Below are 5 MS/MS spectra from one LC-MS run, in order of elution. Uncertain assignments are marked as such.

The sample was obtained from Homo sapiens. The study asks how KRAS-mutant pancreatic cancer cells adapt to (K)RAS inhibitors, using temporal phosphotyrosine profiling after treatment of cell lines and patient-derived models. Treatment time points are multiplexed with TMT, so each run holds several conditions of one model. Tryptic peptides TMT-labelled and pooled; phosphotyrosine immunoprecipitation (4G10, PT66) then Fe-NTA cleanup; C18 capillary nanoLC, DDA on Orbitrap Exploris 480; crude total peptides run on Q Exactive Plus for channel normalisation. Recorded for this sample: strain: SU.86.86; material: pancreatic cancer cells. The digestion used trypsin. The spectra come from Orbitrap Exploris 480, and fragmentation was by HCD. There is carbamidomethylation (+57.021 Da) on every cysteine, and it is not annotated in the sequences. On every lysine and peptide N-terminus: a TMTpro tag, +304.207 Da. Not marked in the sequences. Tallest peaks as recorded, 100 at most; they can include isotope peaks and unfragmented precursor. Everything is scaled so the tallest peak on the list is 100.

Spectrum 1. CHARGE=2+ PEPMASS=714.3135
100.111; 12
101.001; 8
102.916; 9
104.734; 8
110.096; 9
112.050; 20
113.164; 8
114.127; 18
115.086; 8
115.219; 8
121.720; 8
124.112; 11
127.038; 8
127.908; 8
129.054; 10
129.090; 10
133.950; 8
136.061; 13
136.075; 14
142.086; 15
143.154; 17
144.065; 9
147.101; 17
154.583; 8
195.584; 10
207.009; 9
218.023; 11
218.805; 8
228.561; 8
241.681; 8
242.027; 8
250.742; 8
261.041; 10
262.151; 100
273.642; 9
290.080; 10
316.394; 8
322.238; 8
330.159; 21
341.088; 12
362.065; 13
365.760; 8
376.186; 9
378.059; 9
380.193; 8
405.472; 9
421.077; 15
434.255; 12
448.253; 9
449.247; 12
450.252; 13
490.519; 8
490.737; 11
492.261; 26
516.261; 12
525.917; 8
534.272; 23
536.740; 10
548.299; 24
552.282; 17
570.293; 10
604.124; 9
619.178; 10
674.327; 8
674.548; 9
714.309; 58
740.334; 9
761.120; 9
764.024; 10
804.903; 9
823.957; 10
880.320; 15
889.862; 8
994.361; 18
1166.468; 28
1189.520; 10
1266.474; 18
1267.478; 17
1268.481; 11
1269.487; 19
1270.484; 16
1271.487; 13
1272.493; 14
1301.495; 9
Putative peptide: ENPYY(ph)DSR
Estimated confidence: 0.50
Next best: ENPY(ph)YDSR [0.40]
Positional isomers that this scan does not fully resolve.
Fragment ions under the best match:
Imm-Y: 136.075
y2: 262.151
b1: 434.255
b2: 548.299
int(PYY(ph)D): 619.178
prec++: 714.309
y6: 880.320
y7: 994.361
b6: 1166.468

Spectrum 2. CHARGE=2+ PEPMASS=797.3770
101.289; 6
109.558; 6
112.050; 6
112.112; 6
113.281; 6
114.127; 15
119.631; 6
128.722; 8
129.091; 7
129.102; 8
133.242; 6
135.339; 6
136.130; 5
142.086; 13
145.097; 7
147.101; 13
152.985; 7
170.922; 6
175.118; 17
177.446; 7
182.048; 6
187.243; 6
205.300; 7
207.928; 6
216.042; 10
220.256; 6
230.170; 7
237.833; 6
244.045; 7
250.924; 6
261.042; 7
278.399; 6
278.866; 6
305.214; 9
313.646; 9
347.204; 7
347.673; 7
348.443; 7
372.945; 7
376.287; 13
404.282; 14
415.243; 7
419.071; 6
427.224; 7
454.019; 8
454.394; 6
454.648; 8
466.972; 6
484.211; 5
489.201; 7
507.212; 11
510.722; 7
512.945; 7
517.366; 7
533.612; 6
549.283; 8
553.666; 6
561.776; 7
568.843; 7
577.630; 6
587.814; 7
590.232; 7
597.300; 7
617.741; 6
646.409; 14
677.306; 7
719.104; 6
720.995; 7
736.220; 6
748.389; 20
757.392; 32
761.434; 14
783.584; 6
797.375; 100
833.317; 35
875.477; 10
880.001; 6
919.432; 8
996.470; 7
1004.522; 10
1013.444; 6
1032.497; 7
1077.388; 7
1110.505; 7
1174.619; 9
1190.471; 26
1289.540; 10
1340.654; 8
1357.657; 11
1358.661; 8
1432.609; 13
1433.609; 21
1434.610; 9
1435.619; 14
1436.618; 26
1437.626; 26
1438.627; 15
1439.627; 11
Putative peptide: VIEDNEY(ph)TAR
Estimated confidence: 0.99
Bond coverage: 8 of 9
Fragment ions:
y1: 175.118
Imm-Y(ph): 216.042
whole tag: 305.214
y3: 347.204
a1: 376.287
b1: 404.282
b2: 517.366
y4: 590.232
b3: 646.409
prec-H3PO4++: 748.389
b4: 761.434
prec++: 797.375
y6: 833.317
b5: 875.477
b6: 1004.522
y8: 1077.388
y9: 1190.471

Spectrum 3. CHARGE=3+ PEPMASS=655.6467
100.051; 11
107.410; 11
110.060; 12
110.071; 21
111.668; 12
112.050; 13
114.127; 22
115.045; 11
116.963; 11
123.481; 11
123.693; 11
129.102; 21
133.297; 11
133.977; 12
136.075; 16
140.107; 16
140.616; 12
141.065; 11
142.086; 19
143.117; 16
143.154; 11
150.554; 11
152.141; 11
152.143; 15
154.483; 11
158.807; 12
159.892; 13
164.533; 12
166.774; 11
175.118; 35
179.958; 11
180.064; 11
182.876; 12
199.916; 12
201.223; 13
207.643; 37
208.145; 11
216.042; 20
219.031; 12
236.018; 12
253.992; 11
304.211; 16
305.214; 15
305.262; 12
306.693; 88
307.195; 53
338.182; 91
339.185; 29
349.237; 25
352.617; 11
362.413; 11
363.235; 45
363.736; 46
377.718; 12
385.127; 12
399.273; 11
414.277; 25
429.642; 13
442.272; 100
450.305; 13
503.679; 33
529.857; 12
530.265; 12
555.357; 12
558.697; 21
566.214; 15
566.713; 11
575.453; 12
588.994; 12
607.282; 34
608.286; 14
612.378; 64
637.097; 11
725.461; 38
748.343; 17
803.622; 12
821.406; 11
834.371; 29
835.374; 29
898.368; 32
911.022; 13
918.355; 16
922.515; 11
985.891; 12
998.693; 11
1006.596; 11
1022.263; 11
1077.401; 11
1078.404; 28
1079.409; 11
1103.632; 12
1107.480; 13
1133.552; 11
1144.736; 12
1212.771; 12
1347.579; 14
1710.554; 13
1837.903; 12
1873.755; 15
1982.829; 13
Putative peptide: HIGLVY(ph)SGM(ox)GPDYR
Estimated confidence: 0.99
Bond coverage: 8 of 13
Fragment ions:
Imm-H: 110.071
Imm-Y: 136.075
y1: 175.118
Imm-Y(ph): 216.042
whole tag: 305.214
b3++: 306.693
b3++ isotope: 307.195
y2: 338.182
y2 isotope: 339.185
b4++: 363.235
a1: 414.277
b1: 442.272
b2: 555.357
y5: 607.282
y5 isotope: 608.286
b3: 612.378
b4: 725.461
y8-CH4SO: 834.371
y8-CH4SO isotope: 835.374
y8: 898.368
y9-CH4SO: 1077.401

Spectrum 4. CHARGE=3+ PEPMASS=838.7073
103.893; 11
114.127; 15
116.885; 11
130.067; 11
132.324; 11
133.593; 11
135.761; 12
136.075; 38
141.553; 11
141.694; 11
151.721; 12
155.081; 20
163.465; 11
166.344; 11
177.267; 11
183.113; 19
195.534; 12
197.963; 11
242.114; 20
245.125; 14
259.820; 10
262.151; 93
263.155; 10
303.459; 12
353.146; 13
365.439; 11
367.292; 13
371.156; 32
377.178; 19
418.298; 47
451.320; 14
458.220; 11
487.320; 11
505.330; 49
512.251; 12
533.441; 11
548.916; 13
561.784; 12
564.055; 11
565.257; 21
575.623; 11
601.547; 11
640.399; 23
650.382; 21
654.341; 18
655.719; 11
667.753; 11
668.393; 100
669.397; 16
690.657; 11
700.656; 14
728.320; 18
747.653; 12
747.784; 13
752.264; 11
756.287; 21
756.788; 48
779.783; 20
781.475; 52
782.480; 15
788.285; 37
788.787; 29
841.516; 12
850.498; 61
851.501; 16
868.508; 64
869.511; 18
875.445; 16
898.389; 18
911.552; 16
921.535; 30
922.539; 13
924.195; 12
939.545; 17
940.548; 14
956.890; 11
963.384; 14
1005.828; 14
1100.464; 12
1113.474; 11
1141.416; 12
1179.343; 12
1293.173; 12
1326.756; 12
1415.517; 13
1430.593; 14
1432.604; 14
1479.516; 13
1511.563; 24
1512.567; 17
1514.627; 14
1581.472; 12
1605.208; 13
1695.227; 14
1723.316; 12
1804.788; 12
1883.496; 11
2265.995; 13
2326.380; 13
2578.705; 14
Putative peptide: LSYLSAPGSEY(ph)SM(ox)YSTDSR
Estimated confidence: 0.80
Next best: LSYLSAPGSEYS(ph)M(ox)YSTDSR [0.10]; LSYLSAPGS(ph)EYSM(ox)YSTDSR [0.05]
Positional isomers that this scan does not fully resolve.
Fragment ions under the best match:
Imm-Y: 136.075
int(PG): 155.081
int(PGS): 242.114
y2-NH3: 245.125
y2: 262.151
y2 isotope: 263.155
int(PGSE): 371.156
y3: 377.178
b1: 418.298
b2-H2O: 487.320
b2: 505.330
y5: 565.257
a3: 640.399
b3-H2O: 650.382
b3: 668.393
b3 isotope: 669.397
y6: 728.320
y13-CH4SO++: 756.287
b4: 781.475
b4 isotope: 782.480
y13++: 788.285
y13++ isotope: 788.787
b5-H2O: 850.498
b5-H2O isotope: 851.501
b5: 868.508
b5 isotope: 869.511
y8-CH4SO: 898.389
a6: 911.552
b6-H2O: 921.535
b6-H2O isotope: 922.539
b6: 939.545
b6 isotope: 940.548
y9-CH4SO: 1141.416
y13-CH4SO: 1511.563
y13-CH4SO isotope: 1512.567

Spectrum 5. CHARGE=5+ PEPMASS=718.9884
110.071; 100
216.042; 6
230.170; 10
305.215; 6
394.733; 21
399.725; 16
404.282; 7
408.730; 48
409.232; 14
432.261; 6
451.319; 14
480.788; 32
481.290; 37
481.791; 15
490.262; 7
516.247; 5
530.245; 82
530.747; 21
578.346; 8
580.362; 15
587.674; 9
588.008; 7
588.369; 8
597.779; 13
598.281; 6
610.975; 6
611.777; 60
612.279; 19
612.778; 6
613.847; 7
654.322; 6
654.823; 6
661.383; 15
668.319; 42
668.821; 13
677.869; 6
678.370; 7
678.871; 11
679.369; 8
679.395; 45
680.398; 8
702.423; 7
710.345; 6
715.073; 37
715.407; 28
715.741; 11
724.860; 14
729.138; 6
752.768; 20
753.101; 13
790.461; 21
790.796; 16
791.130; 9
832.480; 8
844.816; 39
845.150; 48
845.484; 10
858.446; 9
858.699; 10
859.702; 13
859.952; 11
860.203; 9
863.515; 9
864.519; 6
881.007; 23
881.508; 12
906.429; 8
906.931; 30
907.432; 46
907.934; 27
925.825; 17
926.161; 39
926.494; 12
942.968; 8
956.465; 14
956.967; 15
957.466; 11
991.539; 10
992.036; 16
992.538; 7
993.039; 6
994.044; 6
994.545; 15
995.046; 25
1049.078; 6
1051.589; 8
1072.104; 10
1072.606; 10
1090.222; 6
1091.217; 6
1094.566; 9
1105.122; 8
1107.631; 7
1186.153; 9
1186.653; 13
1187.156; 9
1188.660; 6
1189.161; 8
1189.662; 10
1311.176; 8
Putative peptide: VSSTHY(ph)YLLPERPPYLDKYEK
Estimated confidence: 0.70
Next best: VSSTHYY(ph)LLPERPPYLDKYEK [0.25]
Positional isomers that this scan does not fully resolve.
Fragment ions under the best match:
Imm-H: 110.071
Imm-Y(ph): 216.042
whole tag: 305.215
b5-H2O++: 399.725
b1: 404.282
b5++: 408.730
b5++ isotope: 409.232
y1: 451.319
b6++: 530.245
b6++ isotope: 530.747
b3: 578.346
y2: 580.362
y9+++: 587.674
y9+++ isotope: 588.008
y4++: 588.369
b12+++: 610.975
b7++: 611.777
b7++ isotope: 612.279
b7++ 2nd isotope: 612.778
b4-H2O: 661.383
b8++: 668.319
b8++ isotope: 668.821
b4: 679.395
b4 isotope: 680.398
y6++: 702.423
y12+++: 715.073
y12+++ isotope: 715.407
y12+++ 2nd isotope: 715.741
b9++: 724.860
y13+++: 752.768
y13+++ isotope: 753.101
y14+++: 790.461
y14+++ isotope: 790.796
y14+++ 2nd isotope: 791.130
y8++: 832.480
y15+++: 844.816
y15+++ isotope: 845.150
y15+++ 2nd isotope: 845.484
y9++: 881.007
y9++ isotope: 881.508
y16+++: 925.825
y16+++ isotope: 926.161
y16+++ 2nd isotope: 926.494
y12++: 1072.104
y12++ isotope: 1072.606